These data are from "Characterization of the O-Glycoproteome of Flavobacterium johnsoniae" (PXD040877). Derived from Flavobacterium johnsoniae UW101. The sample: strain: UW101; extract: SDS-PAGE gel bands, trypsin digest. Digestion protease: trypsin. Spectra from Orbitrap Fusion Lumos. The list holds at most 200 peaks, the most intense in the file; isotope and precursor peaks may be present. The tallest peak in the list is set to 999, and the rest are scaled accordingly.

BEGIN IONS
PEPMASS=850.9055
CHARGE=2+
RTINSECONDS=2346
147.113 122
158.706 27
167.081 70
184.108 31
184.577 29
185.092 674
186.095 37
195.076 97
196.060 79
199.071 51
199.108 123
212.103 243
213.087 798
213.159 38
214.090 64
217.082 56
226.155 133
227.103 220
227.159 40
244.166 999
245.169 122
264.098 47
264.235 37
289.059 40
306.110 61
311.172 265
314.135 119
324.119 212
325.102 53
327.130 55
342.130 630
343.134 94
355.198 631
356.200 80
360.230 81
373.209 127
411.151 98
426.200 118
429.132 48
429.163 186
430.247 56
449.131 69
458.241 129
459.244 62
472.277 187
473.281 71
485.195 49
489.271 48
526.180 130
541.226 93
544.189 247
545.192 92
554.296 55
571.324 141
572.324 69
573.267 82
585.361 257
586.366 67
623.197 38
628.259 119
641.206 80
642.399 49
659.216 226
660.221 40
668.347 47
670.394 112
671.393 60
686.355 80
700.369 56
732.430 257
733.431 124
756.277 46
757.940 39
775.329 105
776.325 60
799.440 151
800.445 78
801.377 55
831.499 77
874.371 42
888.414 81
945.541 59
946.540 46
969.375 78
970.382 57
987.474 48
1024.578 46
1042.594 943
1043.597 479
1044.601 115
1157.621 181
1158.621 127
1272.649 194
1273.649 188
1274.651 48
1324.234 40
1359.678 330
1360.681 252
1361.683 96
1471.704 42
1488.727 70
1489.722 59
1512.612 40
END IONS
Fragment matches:
147.113: y(1) +K
244.166: y(2) +P
373.209: y(3) +E
472.277: y(4) +V
585.361: y(5) +L
732.430: y(6) +F
831.499: y(7) +V
945.541: y(8) +N
1042.594: y(9) +P
1157.621: y(10) +D
1272.649: y(11) +D
1359.678: y(12) +S
1488.727: y(13) +E
213.087: b(2) +DP
342.130: b(3) +E
429.163: b(4) +S
544.189: b(5) +D
659.216: b(6) +D
969.375: b(9) +PNV
226.155: y(2)-H2O
355.198: y(3)-H2O
1024.578: y(9)-H2O
1471.704: y(13)-NH3
195.076: b(2)-H2O
324.119: b(3)-H2O
411.151: b(4)-H2O
526.180: b(5)-H2O
641.206: b(6)-H2O
185.092: a(2)
314.135: a(3)
184.108: PN-CO internal
199.071: ES-H2O internal
199.108: PE-CO internal
212.103: PN internal
213.159: LV internal
217.082: ES internal
227.103: PE internal
311.172: PNV internal
327.130: DPN internal
360.230: VFL internal
426.200: DPNV internal
458.241: PNVF internal
489.271: FLVE internal
571.324: PNVFL internal
670.394: PNVFLV internal
186.095: a(2) 13C
214.090: b(2) 13C
227.159: y(2)-H2O 13C
245.169: y(2) 13C
343.134: b(3) 13C
356.200: y(3)-H2O 13C
459.244: PNVF internal 13C
473.281: y(4) 13C
545.192: b(5) 13C
572.324: PNVFL internal 13C
586.366: y(5) 13C
660.221: b(6) 13C
671.393: PNVFLV internal 13C
733.431: y(6) 13C
946.540: y(8) 13C
970.382: b(9) 13C
1043.597: y(9) 13C
1044.601: y(9) 13C2
1158.621: y(10) 13C
1273.649: y(11) 13C
1274.651: y(11) 13C2
1360.681: y(12) 13C
1361.683: y(12) 13C2
1489.722: y(13) 13C
Candidate: DPESDDPNVFLVEPK
Estimated probability: 99%
PTMs: none
Formula: C75H113N17O28
Calculated monoisotopic mass: 1699.7941 Da
Error: +1.4 ppm
Intensity explained: 86%
Source protein: YD repeat protein (Fjoh_0606, A5FMC0)
Taxon: Flavobacterium johnsoniae
Residues the ladder does not order: D1-P2